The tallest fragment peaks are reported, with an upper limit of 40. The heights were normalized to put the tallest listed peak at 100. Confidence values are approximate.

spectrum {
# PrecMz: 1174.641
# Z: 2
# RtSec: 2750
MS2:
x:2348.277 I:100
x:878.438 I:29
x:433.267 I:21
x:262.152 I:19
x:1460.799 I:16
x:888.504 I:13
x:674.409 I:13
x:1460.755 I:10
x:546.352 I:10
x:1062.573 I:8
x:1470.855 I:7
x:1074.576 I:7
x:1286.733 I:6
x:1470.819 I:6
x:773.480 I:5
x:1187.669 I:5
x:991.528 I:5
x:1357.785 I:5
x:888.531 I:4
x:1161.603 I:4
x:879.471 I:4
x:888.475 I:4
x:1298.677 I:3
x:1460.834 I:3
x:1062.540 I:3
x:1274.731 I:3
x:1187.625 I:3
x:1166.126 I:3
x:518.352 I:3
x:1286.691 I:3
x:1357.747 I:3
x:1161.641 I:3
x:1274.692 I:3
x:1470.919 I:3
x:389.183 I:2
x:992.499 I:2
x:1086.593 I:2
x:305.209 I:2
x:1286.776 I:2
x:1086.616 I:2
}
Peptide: [iTRAQ8plex]-QLQVDGELVALPYQLDSR (prob. 99%)
Mods: an iTRAQ 8-plex tag on the N-terminus | Elemental formula: C97[13C]7H170N27[15N]O33 | Matched intensity: 78% | From protein: VWFD domain-containing protein (FCGBP, A0ABI8AHQ9) | Taxon: Felis catus | Precursor neutral mass: 2347.267 Da | Order not shown by the fragments: G6-E7, P12-D16, S17-R18
Annotated peaks: 2348.277 = prec | 878.438 = y7 | 433.267 = b1 | 262.152 = y2 | 888.504 = b5 | 674.409 = b3 | 1460.755 = y13 | 546.352 = b2 | 1062.573 = y9 | 1470.855 = b11 | 1074.576 = b7 | 1286.733 = b9 | 773.480 = b4 | 1187.669 = b8 | 991.528 = y8 | 1166.126 = prec-NH3^2+ | 518.352 = a2 | 1357.747 = b10 | 1161.641 = y10 | 1274.692 = y11 | 389.183 = internal PYQ

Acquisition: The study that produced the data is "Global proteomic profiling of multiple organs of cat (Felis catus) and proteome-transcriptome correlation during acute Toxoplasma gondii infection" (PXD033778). This one is from Felis catus. Conditions of this sample: time: 7 days post-infection. For digestion, trypsin was used. These spectra were measured on TripleTOF 5600.